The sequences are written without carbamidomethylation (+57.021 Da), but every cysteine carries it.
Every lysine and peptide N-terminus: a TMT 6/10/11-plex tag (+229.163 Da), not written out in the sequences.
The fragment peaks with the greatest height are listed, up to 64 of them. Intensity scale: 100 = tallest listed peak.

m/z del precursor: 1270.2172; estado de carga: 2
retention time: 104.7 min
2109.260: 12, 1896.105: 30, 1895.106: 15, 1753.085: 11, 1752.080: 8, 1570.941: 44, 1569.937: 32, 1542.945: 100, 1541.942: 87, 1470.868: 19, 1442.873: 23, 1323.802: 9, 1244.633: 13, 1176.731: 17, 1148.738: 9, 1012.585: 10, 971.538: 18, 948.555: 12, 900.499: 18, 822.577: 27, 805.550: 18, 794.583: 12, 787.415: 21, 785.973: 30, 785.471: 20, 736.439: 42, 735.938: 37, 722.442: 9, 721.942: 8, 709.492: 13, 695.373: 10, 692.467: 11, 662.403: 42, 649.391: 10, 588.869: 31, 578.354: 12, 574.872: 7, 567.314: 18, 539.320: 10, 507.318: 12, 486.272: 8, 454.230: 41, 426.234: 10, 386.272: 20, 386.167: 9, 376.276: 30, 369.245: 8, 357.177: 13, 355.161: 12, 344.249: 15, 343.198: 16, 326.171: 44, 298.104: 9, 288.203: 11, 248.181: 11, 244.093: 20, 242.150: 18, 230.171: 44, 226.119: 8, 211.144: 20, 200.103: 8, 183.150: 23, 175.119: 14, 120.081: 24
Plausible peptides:
- RPILLPQEFFVPLDQLQADA (0.90)
PTMs: only the fixed ones
Formula: C116[13C]4H188N27[15N]O32
Cleavages seen: 8 of 19
Stretches of unproven order: P2-L4, P6-E8, P12-D14, Q15-A20
Fragment ions:
b(1): 386.272
b(4): 709.492
b(5): 822.577
b(8): 1176.731
b(9): 1323.802
b(10): 1470.868
b(10)++: 735.938
b(11): 1569.937
b(11)++: 785.471
b(14): 1895.106
y(4)-H2O: 386.167
b(4)-NH3: 692.467
b(5)-NH3: 805.550
a(5): 794.583
a(8): 1148.738
a(10): 1442.873
a(11): 1541.942
internal PLD: 326.171
internal PQE: 355.161
internal LDQ: 357.177
internal PLDQ: 454.230
internal PLDQL: 567.314
internal PLDQLQ: 695.373
imm(F): 120.081
cleaved tag: 230.171
b(10)++ M+1: 736.439
b(11)++ M+1: 785.973
a(11) M+1: 1542.945
b(11) M+1: 1570.941
b(14) M+1: 1896.105
Looks chimeric with: AQASAELAGTDLESQFVSLEAGGDVEDELAAMK [z=3] - y(1) 376.276, y(2) 507.318, y(3) 578.354, y(4) 649.391, b(6) 787.415, b(7) 900.499, b(8) 971.538, b(11) 1244.633

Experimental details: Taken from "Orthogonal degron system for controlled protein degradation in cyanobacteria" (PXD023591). Sample species: Synechococcus elongatus PCC 7942 = FACHB-805. Recorded for this sample: strain: PCC 7942; method: TMT labelling, nanoLC-MS/MS Q Exactive HF-X, HCD DDA; mixed conditions: uninduced, 2 h induced, 4 h induced degron system (3 replicates each). Digestion of the proteins employed trypsin.